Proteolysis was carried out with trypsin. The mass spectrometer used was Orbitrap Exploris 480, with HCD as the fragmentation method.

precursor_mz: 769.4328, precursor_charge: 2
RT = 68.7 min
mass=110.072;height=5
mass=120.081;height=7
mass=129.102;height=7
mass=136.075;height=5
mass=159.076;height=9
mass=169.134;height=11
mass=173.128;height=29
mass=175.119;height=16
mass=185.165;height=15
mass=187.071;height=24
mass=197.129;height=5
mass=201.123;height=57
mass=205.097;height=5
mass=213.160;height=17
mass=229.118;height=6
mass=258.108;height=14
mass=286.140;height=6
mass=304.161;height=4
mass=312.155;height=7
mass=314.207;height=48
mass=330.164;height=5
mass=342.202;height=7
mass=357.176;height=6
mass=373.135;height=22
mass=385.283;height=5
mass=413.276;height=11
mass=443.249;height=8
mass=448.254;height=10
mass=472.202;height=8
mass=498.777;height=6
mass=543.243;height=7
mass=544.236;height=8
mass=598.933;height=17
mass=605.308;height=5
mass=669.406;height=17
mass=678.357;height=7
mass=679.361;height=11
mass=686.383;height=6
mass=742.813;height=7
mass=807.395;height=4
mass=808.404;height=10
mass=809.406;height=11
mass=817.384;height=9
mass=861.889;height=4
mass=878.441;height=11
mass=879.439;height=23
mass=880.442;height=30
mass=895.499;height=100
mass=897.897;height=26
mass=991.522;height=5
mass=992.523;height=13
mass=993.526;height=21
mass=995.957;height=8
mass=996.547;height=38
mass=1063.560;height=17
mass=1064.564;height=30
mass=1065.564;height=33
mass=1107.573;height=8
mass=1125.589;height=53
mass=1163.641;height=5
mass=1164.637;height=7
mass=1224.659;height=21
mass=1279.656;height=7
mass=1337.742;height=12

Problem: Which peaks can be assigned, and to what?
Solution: 175.119 y1 +R; 669.406 y6; 895.499 y8 +PE; 448.254 y8++; 996.547 y9 +T; 498.777 y9++; 1125.589 y10 +E; 1224.659 y11 +V; 1337.742 y12 +L; 201.123 b2 +TV; 314.207 b3 +L; 413.276 b4 +V; 1107.573 y10-H2O; 173.128 a2; 385.283 a4; 159.076 EG-CO internal; 169.134 PV-CO internal; 185.165 VL-CO internal; 187.071 EG internal; 197.129 PV internal; 213.160 VL internal; 229.118 VE internal; 312.155 VET-H2O internal; 330.164 VET internal; 342.202 LVE internal; 443.249 LVET internal

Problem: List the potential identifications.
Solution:
1. TVLVETPEGPVQIR: 0.99

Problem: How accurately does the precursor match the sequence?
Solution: Calculated m/z: 769.4329; error: -0.1 ppm.

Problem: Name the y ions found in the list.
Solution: y1, y6, y8, y9, y10, y11 and y12.